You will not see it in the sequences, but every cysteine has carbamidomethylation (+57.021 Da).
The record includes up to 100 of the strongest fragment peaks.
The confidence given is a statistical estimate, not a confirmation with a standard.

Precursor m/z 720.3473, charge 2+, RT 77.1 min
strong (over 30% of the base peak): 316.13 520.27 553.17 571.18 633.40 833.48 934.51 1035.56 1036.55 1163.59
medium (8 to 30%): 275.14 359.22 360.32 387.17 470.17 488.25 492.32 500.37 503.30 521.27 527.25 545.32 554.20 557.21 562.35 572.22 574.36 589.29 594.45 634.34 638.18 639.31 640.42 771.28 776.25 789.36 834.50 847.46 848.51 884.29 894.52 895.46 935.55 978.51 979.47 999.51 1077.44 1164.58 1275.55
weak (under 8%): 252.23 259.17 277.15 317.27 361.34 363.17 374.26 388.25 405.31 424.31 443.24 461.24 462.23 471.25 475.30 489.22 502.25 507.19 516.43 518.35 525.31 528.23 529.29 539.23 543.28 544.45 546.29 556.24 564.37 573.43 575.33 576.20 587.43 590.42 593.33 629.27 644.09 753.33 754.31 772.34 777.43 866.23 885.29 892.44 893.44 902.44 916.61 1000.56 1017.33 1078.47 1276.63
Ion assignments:
y4: 520.27
y5: 633.40
y7: 833.48
y8: 934.51
y9: 1035.56
y9++: 518.35
y11: 1163.59
b2: 277.15
y4-H2O: 502.25
y4-NH3: 503.30
b2-H2O: 259.17
b3-H2O: 316.13
b4-H2O: 387.17
b5-H2O: 488.25
b6-H2O: 589.29
b8-H2O: 789.36
b9-H2O: 902.44
b12-H2O: 1275.55
a9: 892.44
b4-H2O M+1: 388.25
y4 M+1: 521.27
b6-H2O M+1: 590.42
y5 M+1: 634.34
y7 M+1: 834.50
y8 M+1: 935.55
y9 M+1: 1036.55
y11 M+1: 1164.58
Call: EM[Oxidation]GATTLSICNVK (99%)
Error: +0.3 ppm
Share of listed intensity explained: 48%
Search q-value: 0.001
From protein: Glutamine--fructose-6-phosphate aminotransferase [isomerizing] (glmS, A0A1Z3N4T2)
Residues: 384-396
Species: Bdellovibrio bacteriovorus
Measured neutral mass: 1438.680 Da
Residues the ladder does not order: E1-M2, G3-A4, L7-S8, C10-K13

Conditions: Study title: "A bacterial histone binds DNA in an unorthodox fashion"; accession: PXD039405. The sample: organism: Bdellovibrio bacteriovorus; material: cells; extract: sucrose gradient top fraction (soluble cytosolic proteins); method: LTQ Orbitrap Velos, CID, 120 min stepped gradient. The peptides come from proteins digested with trypsin. Fragmentation type: CID. Low-resolution MS/MS; allow 0.5 m/z on fragment masses.